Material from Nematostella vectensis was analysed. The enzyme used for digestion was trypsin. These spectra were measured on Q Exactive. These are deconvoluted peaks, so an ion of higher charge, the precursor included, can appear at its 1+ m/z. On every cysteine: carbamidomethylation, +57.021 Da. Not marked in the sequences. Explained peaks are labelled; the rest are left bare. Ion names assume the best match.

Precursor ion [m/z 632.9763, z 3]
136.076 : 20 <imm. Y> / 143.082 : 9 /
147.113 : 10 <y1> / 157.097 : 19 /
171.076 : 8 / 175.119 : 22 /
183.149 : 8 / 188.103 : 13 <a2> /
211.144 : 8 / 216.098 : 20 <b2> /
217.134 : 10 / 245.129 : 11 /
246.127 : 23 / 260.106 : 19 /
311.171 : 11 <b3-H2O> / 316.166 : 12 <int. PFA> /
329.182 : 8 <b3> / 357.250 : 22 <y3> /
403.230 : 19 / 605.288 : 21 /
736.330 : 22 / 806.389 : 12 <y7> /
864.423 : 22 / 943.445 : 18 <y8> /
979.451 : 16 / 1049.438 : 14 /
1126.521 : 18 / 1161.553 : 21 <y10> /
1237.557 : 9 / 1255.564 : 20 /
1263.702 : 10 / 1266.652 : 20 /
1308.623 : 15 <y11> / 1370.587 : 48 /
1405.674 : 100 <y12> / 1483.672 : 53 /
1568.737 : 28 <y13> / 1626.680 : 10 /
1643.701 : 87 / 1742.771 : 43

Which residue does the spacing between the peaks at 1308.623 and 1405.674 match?
The residue matching the gap of 97.051 is proline (P), residue mass 97.053.

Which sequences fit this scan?
NTLYPFAFHCTGMPIK, almost certain

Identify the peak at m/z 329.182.
m/z 329.182, ion b3, the first 3 residues (NTL), charge 1+.

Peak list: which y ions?
y1, y3, y7, y8, y10, y11, y12 and y13.

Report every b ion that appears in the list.
b2 and b3.

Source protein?
leucine--tRNA ligase (NEMVEDRAFT_v1g107088, A7S765), residues 80 to 95.